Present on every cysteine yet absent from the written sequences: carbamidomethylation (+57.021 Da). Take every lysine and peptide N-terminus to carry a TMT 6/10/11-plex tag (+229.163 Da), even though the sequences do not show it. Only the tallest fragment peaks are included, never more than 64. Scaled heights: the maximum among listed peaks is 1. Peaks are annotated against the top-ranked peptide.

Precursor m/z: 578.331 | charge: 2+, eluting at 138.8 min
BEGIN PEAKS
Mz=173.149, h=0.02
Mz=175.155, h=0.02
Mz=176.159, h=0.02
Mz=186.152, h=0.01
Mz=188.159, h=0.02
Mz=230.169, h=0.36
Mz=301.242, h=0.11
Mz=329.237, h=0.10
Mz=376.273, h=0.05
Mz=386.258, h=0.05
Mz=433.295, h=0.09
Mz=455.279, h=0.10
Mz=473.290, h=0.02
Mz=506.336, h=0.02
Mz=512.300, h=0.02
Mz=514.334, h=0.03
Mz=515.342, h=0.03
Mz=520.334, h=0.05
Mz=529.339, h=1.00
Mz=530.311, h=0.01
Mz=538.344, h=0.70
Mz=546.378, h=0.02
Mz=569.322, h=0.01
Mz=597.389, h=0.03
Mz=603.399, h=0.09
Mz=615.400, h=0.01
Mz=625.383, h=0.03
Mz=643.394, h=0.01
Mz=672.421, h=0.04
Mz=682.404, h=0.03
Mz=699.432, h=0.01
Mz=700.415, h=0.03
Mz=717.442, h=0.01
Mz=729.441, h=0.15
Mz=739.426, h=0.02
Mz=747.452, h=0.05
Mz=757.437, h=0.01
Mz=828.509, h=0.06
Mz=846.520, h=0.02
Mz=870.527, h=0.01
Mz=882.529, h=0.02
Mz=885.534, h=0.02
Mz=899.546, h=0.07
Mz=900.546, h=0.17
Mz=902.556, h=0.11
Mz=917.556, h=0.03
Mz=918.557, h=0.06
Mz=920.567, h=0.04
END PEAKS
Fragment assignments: {"whole tag": 230.169, "a1": 301.242, "b1": 329.237, "y1": 376.273, "b2": 386.258, "y2": 433.295, "b3-H3PO4": 455.279, "b4-H3PO4": 512.300, "precursor-H3PO4 2+": 529.339, "y3": 546.378, "precursor-H2O 2+": 569.322, "y4": 603.399, "b5-H3PO4": 625.383, "y5-H3PO4": 672.421, "b6-H3PO4": 682.404, "y6-H3PO4": 729.441}
Rank 1: VGS[Phospho]GLGK
Estimated probability: 99%
Formula: C42[13C]8H89N10[15N]2O16P; Calculated mass: 1154.6466 Da; Matched intensity: 56%; Bonds covered: 6 of 6; Precursor neutral mass: 1154.647 Da

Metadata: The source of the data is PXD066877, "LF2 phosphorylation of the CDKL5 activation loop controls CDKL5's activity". Source species: Chlamydomonas reinhardtii. Sample details: method: TMT 6-plex, Q Exactive Plus. The enzyme used for digestion was trypsin. The peptide ions were fragmented by HCD.